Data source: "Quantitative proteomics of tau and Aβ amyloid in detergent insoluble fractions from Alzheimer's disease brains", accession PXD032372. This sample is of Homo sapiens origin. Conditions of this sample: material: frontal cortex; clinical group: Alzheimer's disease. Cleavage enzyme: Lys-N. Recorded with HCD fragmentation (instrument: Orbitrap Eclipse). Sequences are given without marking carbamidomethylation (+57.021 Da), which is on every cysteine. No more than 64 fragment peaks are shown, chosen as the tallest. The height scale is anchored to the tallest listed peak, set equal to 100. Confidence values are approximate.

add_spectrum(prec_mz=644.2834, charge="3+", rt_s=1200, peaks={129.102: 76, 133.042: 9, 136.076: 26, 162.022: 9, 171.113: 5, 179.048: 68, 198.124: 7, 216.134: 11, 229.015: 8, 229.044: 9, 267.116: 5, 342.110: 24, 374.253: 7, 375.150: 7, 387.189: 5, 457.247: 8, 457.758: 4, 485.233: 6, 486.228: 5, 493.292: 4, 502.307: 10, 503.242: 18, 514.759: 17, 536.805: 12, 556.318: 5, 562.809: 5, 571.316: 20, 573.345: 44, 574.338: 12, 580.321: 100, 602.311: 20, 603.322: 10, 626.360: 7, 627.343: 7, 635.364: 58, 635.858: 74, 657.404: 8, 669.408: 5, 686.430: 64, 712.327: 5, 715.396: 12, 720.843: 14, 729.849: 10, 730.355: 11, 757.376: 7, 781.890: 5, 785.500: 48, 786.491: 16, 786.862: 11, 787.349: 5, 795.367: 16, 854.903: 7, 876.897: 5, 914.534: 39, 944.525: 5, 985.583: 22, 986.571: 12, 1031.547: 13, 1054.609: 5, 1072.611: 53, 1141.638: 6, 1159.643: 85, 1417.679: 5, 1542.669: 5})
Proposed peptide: KRSENKNEGQDATMYC, toss-up, 60%
Precursor neutral mass: 1929.828 Da
Peak identities: 133.042 -> imm. C(cam) | 136.076 -> imm. Y | 179.048 -> y1 | 342.110 -> y2 | 485.233 -> b8-NH3^2 | 720.843 -> b13-H2O^2 | 729.849 -> b13^2 | 730.355 -> b13^2 M+1 | 786.862 -> b14-NH3^2 | 795.367 -> b14^2 | 876.897 -> b15^2
Probable co-eluting peptide: KSSAEVIAQARK [z=2] - 216.134 -> b2 | 502.307 -> y4 | 503.242 -> b5 | 573.345 -> y5 | 602.311 -> b6 | 686.430 -> y6 | 715.396 -> b7 | 785.500 -> y7 | 914.534 -> y8 | 1072.611 -> y10 | 1159.643 -> y11